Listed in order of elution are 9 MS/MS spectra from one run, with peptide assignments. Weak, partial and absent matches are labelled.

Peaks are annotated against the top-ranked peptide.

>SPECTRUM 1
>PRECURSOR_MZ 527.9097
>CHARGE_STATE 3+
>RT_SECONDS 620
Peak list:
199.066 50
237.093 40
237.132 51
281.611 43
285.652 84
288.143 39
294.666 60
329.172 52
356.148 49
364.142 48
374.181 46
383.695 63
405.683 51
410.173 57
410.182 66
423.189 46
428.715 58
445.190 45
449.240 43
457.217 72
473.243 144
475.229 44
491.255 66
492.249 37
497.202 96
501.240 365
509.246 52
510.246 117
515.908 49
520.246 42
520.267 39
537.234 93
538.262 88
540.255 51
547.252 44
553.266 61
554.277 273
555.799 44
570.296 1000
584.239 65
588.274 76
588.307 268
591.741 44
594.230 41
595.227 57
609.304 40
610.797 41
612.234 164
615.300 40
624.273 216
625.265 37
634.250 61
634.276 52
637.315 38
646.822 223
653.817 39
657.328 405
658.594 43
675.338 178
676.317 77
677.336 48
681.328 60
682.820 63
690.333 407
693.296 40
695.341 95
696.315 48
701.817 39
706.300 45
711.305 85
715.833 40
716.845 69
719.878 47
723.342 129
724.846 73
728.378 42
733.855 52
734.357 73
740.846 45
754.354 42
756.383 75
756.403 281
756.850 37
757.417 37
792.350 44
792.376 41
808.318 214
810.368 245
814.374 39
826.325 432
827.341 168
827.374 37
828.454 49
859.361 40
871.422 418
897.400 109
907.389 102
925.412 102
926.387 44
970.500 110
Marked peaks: -
Sequences that fit: unknown

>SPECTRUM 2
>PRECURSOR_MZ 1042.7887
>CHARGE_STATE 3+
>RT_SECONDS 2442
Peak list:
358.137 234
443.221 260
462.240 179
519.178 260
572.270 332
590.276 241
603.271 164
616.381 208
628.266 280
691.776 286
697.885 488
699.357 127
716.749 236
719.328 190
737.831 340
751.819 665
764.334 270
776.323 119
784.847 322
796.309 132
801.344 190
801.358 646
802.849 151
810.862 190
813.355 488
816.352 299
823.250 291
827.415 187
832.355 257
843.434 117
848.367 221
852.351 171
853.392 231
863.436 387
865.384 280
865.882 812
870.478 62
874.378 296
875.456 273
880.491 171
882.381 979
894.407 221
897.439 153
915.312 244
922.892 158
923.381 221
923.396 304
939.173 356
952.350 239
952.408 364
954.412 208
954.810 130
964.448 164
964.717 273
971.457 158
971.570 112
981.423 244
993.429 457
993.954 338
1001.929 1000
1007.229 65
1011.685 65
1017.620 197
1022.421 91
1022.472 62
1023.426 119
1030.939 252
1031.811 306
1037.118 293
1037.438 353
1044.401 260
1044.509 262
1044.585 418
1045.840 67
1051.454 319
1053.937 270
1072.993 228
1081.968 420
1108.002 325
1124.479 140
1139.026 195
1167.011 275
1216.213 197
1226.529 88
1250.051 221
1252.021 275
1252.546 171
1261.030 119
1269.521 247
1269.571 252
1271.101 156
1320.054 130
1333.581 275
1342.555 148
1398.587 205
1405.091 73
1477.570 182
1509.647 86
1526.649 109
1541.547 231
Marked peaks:
590.276: y5
719.328: y6
882.381: y7
1124.479: y10
894.407: y16^2
981.423: y18^2
1081.968: y21^2
1167.011: y23^2
964.448: b8
1252.546: b12
751.819: b14^2
801.358: b15^2
865.384: b16^2
922.892: b17^2
1001.929: b19^2
1333.581: b25^2
443.221: y4-18
572.270: y5-18
776.323: b6-18
993.429: b19-17^2
1037.118: precursor-17^3
923.396: b17^2 M+1
Sequences that fit:
1. YC[+57.0215]GHLYGLGSGSSYVQN[+0.9840]GTGNAYEEEANK: probable
2. YC[+57.0215]GHLYGLGSGSSYVQ[+0.9840]NGTGNAYEEEANK: outside chance
Error: +4.3 ppm
Backbone bonds with an ion: 14 of 28
From protein: CCR4-NOT transcription complex subunit 7 (CNOT7, Q9UIV1)
Order not fixed by the main ion series: Y1-Y6, G7-L8, G9-G11, G18-T19, G20-A22, E26-K29

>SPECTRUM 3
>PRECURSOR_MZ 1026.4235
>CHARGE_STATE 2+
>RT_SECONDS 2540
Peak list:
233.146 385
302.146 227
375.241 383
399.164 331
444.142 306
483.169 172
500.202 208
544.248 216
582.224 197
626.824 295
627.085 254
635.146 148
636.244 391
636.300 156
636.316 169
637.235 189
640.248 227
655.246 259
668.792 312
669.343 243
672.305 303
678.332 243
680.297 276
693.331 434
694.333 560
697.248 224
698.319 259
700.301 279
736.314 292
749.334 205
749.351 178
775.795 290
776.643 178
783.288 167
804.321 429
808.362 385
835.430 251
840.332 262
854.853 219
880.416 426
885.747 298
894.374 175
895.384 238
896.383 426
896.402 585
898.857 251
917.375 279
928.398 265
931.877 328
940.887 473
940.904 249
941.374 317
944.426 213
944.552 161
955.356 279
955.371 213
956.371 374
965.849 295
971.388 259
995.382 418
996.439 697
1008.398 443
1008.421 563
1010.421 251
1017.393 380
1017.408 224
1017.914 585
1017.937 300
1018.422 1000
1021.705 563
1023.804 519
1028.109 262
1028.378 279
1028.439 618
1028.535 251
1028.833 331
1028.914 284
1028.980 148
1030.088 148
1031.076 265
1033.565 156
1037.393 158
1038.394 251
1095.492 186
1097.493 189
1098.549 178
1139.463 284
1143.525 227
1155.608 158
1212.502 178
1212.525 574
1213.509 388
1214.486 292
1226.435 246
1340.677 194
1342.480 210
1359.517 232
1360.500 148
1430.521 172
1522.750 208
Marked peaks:
375.241: y3
636.316: y5
693.331: y6
808.362: y7
895.384: y8
996.439: y9
1097.493: y10
1212.525: y11
840.332: b7
955.356: b8
1359.517: b12
931.877: y16-17^2
636.244: b6-18
1038.394: b9-18
1139.463: b10-18
1017.408: precursor-18^2
1017.914: precursor-17^2
1018.422: precursor-17^2 M+1
Sequences that fit:
1. TASSC[+57.0215]FWDTTSDGTC[+57.0215]TVR: probable
Error: -1.8 ppm
Backbone bonds with an ion: 8 of 17
From protein: Dynein light chain Tctex-type 3 (DYNLT3, P51808)
Termini: one end was not made by the enzyme
Order not fixed by the main ion series: T1-W7, T14-C15, T16-R18

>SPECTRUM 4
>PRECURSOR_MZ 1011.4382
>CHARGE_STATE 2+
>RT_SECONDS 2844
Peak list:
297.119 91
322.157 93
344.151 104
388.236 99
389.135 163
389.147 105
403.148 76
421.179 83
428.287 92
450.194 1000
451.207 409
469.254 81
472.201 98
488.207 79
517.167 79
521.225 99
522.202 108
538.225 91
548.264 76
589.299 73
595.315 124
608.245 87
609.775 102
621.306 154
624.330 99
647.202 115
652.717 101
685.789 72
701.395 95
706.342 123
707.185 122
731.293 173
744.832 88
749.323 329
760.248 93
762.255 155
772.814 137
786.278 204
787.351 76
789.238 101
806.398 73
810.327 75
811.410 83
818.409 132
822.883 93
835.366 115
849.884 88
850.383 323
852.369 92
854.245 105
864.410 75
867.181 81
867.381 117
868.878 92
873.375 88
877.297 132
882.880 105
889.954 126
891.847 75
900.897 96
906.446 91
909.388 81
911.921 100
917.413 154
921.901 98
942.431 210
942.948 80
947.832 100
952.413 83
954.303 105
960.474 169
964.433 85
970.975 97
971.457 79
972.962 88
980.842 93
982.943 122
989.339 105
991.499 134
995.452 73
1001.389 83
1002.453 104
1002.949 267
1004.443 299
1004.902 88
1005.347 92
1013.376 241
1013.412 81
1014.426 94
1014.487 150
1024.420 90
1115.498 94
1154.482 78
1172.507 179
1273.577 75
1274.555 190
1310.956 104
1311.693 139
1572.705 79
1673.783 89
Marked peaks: -
Sequences that fit: unassigned

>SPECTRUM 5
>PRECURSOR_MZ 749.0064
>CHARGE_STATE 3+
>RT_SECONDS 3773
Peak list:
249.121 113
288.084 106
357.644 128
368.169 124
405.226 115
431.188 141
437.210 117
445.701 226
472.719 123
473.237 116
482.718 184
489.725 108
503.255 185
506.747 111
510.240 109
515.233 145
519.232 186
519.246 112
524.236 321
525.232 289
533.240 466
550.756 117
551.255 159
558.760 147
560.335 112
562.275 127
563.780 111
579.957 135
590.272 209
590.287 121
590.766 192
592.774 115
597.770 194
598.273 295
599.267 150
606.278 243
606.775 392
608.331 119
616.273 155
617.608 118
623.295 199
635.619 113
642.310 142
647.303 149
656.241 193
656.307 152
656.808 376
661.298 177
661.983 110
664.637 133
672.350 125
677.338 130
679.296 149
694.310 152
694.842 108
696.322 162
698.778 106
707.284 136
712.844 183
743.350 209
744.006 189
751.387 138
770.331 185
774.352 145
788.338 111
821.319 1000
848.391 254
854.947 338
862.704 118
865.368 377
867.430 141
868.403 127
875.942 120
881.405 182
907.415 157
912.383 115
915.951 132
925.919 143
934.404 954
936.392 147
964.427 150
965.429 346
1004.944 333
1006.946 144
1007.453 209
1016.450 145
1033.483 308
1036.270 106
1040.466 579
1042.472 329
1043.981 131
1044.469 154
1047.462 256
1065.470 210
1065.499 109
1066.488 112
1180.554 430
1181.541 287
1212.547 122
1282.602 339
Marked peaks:
368.169: y3
707.284: y6
821.319: y7
934.404: y8
1033.483: y9
1180.554: y10
590.766: y10^2
1043.981: y19^2
696.322: y19^3
551.255: b6
865.368: b9
964.427: b10
482.718: b10^2
1065.470: b11
533.240: b11^2
1212.547: b12
606.775: b12^2
656.307: b13^2
712.844: b14^2
1004.944: b19^2
1040.466: b20^2
1016.450: y9-17
1047.462: b11-18
524.236: b11-18^2
597.770: b12-18^2
647.303: b13-18^2
Sequences that fit:
1. ASPGHTPGC[+57.0215]VTFVLNDHSMAF: secure
Error: -5.3 ppm
Backbone bonds with an ion: 12 of 20
From protein: Persulfide dioxygenase ETHE1, mitochondrial (ETHE1, O95571)
Termini: one end was not made by the enzyme
Order not fixed by the main ion series: A1-S2, P3-T6, P7-C9, D16-S18

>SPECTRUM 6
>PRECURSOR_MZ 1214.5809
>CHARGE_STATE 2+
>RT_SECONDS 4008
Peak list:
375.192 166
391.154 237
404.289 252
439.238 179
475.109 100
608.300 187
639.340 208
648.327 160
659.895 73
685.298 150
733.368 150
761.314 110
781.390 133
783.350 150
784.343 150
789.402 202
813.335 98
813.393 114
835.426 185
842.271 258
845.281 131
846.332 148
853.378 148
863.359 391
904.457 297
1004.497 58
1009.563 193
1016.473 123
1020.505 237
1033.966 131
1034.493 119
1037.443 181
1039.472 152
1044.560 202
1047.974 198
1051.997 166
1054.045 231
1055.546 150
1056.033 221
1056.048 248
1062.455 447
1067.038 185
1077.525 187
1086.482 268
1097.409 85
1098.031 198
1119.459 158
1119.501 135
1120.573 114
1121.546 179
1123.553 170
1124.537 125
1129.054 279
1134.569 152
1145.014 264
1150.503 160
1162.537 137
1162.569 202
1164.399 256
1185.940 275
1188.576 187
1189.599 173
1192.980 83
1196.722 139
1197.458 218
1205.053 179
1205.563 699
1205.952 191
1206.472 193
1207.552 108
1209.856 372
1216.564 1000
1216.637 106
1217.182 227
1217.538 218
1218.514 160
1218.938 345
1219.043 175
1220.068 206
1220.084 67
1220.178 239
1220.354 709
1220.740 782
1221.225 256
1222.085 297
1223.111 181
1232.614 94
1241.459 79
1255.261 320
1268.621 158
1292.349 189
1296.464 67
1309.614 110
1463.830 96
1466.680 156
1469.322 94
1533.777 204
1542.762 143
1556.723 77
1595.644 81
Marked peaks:
1533.777: y16
1205.563: precursor-18^2
Sequences that fit:
1. MNQPGGAAAPQADGASAAGRKSTASR: outside chance
2. N[+0.9840]FQWANTGAAVFGTQSVGTQSAGK: outside chance

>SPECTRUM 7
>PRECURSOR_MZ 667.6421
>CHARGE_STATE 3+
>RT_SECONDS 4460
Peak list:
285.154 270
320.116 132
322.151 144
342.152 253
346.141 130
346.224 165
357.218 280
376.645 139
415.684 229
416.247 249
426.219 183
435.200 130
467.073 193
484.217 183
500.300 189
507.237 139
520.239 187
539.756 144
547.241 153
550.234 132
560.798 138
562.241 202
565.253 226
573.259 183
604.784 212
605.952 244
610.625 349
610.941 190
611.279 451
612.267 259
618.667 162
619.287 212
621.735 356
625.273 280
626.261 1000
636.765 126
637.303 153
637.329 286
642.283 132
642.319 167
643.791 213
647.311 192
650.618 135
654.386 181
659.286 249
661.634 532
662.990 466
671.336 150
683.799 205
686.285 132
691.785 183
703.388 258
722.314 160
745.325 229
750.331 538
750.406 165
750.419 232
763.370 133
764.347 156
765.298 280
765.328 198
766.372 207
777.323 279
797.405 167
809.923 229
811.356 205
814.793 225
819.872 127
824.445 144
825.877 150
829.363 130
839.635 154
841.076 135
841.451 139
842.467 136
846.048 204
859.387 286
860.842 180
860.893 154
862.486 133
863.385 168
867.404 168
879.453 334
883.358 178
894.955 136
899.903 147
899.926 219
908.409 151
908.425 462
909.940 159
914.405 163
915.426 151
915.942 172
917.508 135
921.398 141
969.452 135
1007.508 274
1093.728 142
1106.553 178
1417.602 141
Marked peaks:
637.329: y5
750.419: y6
879.453: y7
1007.508: y8
560.798: y9^2
745.325: y12^2
908.425: y15^2
605.952: y15^3
285.154: b3
899.903: y15-17^2
661.634: precursor-18^3
Sequences that fit:
1. GQVLNSDELQELYEGLR + a calcium ion in place of two protons (+37.947 Da) (site open): uncertain

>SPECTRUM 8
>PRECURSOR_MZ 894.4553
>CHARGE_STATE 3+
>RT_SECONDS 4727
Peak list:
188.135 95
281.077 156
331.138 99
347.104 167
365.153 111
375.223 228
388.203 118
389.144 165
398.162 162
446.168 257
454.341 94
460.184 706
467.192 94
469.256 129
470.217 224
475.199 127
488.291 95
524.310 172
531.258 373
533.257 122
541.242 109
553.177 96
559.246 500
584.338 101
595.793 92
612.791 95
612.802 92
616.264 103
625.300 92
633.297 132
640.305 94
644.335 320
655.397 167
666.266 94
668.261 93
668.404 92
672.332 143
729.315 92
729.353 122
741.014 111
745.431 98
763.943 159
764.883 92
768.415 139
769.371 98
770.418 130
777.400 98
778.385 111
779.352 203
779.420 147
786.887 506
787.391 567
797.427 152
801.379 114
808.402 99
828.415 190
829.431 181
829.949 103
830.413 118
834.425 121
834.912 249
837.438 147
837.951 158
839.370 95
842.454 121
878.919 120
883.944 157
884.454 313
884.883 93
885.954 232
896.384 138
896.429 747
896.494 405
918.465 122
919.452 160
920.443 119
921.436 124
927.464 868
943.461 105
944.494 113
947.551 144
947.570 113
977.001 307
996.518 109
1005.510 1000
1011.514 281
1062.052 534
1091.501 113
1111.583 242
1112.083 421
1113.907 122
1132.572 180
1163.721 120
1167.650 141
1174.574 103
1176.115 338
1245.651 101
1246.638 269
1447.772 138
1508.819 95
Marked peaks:
469.256: y4
768.415: y6
834.425: y14^2
883.944: y15^2
927.464: y16^2
977.001: y17^2
1005.510: y18^2
1062.052: y19^2
1111.583: y20^2
1176.115: y21^2
331.138: b3
460.184: b4
559.246: b5
672.332: b6
729.353: b7
828.415: b8
1447.772: y12-18
918.465: y16-18^2
541.242: b5-18
996.518: b10-18
531.258: a5
389.144: int C[+57.0215]EV
446.168: int GC[+57.0215]EV
884.454: y15^2 M+1
1112.083: y20^2 M+1
Sequences that fit:
1. LGC[+57.0215]EVLGVSVDSQFTHLAWINT[-18.0106]PR: outside chance

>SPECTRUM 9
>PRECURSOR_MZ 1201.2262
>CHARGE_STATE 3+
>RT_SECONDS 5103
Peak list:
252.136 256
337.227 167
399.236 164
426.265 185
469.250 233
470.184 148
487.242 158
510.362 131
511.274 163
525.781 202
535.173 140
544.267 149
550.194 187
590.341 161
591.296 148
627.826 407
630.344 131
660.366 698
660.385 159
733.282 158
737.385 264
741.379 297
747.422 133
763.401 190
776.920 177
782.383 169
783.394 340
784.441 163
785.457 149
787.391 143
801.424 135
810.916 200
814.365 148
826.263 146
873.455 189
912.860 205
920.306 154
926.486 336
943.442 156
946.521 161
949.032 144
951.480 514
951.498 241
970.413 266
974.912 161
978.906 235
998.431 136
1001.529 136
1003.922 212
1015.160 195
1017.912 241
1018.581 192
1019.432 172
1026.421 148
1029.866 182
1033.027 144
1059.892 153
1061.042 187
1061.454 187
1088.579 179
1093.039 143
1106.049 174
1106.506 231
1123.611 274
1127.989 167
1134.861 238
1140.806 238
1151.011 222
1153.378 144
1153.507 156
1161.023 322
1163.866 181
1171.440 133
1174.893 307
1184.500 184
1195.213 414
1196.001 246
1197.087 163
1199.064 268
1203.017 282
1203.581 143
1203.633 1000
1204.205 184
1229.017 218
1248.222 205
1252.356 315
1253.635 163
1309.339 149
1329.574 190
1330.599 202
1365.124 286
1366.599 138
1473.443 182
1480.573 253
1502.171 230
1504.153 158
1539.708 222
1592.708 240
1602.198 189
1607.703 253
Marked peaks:
544.267: y4
951.480: y7
525.781: y8^2
783.394: y13^2
1061.454: y18^2
1329.574: y24^2
1365.124: y25^2
873.455: b9
1001.529: b11
1088.579: b12
1592.708: y30-17^2
926.486: b10-18
974.912: b20-17^2
1195.213: precursor-18^3
Sequences that fit:
1. ISSIQATTAAGSGHPTSC[+47.9847]C[+57.0215]SAAEIMAVLFFHTMR: outside chance

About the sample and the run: Species sampled: Homo sapiens. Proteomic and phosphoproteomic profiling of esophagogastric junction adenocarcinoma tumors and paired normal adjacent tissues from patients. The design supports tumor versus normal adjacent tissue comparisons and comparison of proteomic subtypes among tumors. Experimental condition: material: esophagogastric junction tissue. Peptides were generated by digestion with trypsin. MS/MS acquired on autoflex.